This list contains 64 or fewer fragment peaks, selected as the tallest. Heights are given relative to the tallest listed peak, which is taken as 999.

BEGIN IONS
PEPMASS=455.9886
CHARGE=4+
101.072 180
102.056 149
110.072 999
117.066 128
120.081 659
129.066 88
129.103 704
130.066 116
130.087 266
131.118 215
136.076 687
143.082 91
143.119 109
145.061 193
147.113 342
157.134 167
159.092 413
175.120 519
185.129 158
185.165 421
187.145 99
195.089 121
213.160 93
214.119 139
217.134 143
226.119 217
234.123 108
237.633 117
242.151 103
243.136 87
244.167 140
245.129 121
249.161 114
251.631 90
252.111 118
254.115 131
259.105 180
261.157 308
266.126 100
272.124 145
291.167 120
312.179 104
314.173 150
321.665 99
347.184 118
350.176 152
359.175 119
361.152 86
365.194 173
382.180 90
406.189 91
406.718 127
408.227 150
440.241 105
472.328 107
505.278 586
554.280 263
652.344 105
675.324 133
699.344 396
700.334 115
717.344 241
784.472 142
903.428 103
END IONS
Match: LQAGAVHQLWYNQHR (near certain)
Precursor mass error: +1.2 ppm
Intensity explained: 30%
Backbone bonds with an ion: 7 of 14
Source protein: GTPase FZO1 (uvs-5, Q7RXS3)
Protein positions: 108-122
Organism: Neurospora crassa
Order taken from the database: L1-Q2, A3-L9
Peak identities: 101.072 -> immonium Q, 110.072 -> immonium H, 136.076 -> immonium Y, 159.092 -> immonium W, 175.120 -> y1+, 242.151 -> b2+, 312.179 -> y2+, 359.175 -> y5++, 365.194 -> internal VHQ, 440.241 -> y3+, 554.280 -> y4+, 717.344 -> y5+, 903.428 -> y6+

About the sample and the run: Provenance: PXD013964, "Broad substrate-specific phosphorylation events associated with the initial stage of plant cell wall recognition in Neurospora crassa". Species: Neurospora crassa. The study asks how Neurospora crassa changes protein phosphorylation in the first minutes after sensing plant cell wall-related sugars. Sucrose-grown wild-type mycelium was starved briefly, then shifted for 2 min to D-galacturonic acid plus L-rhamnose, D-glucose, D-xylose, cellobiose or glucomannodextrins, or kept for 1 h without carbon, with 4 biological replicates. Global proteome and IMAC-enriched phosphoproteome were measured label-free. Sample conditions: strain: FGSC 2489; genotype: wild type; medium: Vogel's salts, pre-grown on 2% sucrose; treatment: D-xylose; dose: 2 mM; time: 2 minute. Digestion: trypsin. Mass spectrometer used: Q Exactive.